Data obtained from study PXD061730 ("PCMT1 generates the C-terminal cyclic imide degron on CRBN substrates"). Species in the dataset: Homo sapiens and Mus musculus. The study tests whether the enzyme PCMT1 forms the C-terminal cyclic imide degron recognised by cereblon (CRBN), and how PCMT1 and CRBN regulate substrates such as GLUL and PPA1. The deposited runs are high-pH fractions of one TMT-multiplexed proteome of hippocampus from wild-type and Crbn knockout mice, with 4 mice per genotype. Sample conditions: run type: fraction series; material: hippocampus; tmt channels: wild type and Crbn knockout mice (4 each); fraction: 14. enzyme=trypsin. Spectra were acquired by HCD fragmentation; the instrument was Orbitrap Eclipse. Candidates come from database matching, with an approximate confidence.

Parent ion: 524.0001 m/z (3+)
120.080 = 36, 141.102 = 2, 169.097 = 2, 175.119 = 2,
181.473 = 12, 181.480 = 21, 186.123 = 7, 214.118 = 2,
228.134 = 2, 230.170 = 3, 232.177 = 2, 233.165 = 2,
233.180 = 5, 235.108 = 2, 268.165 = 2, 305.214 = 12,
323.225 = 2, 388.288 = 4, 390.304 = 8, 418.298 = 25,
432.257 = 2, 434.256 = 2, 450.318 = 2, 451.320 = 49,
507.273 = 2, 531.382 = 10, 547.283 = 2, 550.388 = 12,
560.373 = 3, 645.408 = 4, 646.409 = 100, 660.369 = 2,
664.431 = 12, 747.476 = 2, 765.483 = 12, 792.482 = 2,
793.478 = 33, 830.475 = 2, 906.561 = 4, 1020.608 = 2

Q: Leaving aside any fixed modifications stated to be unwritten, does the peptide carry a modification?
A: Yes. Present: a TMTpro tag on the N-terminus and a TMTpro tag on K8.

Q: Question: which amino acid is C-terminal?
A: Lysine (K).

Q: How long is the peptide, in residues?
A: 8 residues.

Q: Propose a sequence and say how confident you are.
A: (tmtpro)-LLDFLNVK(tmtpro)
Est. probability: 0.99

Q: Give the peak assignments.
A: [(646.409, "b3"), (451.320, "y1"), (120.080, "immonium F"), (793.478, "b4"), (418.298, "b1"), (305.214, "intact tag"), (664.431, "y3"), (550.388, "y2"), (765.483, "a4"), (531.382, "b2"), (390.304, "a1"), (186.123, "internal-NV-CO"), (906.561, "b5"), (228.134, "internal-LN"), (1020.608, "b6"), (214.118, "internal-NV")]

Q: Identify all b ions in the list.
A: b1, b2, b3, b4, b5 and b6.

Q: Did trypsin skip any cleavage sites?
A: Count: 0.

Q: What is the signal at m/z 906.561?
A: m/z 906.561: b5, the first 5 residues (LLDFL), charge 1+.